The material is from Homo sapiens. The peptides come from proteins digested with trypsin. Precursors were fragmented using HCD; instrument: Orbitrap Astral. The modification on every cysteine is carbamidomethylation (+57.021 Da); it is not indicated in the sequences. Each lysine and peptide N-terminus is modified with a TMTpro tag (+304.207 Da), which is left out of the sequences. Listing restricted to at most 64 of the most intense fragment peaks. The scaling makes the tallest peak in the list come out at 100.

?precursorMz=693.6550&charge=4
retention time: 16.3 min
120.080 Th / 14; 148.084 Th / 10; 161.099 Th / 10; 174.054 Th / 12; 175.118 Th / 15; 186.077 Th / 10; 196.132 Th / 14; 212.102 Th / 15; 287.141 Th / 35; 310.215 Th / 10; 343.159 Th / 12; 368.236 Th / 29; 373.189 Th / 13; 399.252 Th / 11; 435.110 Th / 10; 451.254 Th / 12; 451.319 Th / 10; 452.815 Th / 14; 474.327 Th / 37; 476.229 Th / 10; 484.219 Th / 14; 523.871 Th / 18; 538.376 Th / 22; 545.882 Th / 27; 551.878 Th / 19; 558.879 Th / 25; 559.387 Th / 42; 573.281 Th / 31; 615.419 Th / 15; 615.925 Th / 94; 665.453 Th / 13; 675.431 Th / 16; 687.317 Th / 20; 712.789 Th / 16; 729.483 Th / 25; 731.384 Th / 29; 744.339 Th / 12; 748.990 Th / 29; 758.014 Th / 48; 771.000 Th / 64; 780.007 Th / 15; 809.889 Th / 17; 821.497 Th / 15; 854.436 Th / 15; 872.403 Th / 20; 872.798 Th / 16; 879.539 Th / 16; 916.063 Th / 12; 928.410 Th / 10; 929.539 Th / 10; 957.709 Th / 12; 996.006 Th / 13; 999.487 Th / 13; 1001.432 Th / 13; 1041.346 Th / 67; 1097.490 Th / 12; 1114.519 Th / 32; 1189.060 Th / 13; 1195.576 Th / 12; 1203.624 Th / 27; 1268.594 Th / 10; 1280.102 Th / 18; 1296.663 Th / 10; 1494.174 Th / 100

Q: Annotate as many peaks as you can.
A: y1 +R at 175.118 | y3 +WD at 476.229 | y4 +P at 573.281 | y4^2+ at 287.141 | y5 +N at 687.317 | y7 +NA at 872.403 | y8 +E at 1001.432 | y9 +I at 1114.519 | b3^2+ +KPL at 474.327 | b4^2+ +V at 523.871 | b5^2+ +A at 559.387 | b6^2+ +L at 615.925 | b7^2+ +V at 665.453 | b8^2+ +Q at 729.483 | b9^2+ +T at 780.007 | y9-NH3 at 1097.490 | y10-H2O at 1195.576 | y15-H2O^2+ at 854.436 | b9-H2O^2+ at 771.000

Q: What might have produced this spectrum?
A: KPLVALVQTVIENANPWDR (99%)